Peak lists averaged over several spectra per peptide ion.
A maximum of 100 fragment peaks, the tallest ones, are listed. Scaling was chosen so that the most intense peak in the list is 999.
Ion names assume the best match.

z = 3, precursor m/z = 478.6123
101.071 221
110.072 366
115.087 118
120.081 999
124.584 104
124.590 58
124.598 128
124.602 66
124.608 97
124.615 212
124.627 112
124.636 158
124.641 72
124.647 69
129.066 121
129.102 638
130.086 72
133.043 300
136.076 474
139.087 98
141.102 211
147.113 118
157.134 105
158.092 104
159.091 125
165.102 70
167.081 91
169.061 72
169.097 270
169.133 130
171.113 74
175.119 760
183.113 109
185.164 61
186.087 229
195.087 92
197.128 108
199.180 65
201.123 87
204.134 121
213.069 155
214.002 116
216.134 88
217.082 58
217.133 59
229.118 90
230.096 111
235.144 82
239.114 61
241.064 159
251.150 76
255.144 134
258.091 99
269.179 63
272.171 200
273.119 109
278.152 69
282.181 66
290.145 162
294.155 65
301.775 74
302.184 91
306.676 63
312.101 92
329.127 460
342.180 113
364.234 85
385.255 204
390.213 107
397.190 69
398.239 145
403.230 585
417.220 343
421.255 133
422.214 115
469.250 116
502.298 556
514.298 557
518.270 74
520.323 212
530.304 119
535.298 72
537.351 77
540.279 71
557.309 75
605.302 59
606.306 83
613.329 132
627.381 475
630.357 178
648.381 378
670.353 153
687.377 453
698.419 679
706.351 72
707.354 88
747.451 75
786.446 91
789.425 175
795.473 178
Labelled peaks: immonium Q at 101.071, immonium H at 110.072, y1-NH3 at 158.092, y1 at 175.119, a2 at 199.180, y2-NH3 at 273.119, y2 at 290.145, internal-HGV at 294.155, y5-H2O^2+ at 306.676, b3 at 364.234, internal-GQVI at 398.239, y3 at 403.230, b4 at 421.255, internal-HGVQ at 422.214, y4 at 502.298, b5 at 520.323, y5-NH3 at 613.329, y5 at 630.357, b6 at 648.381, y6-NH3 at 670.353, y6 at 687.377, b7 at 747.451, y7 at 786.446
Candidate: ILHGVQVGQVIDR [0.99]
PTMs: none
Molecular formula: C63H108N20O18
Cleavages seen: 10 of 12
From protein: Lipophilic envelope-spanning tunnel protein B (letB, P76272)
Location: 412-424

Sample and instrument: Sampled organism(s): Escherichia coli. Peptide fragmentation: HCD.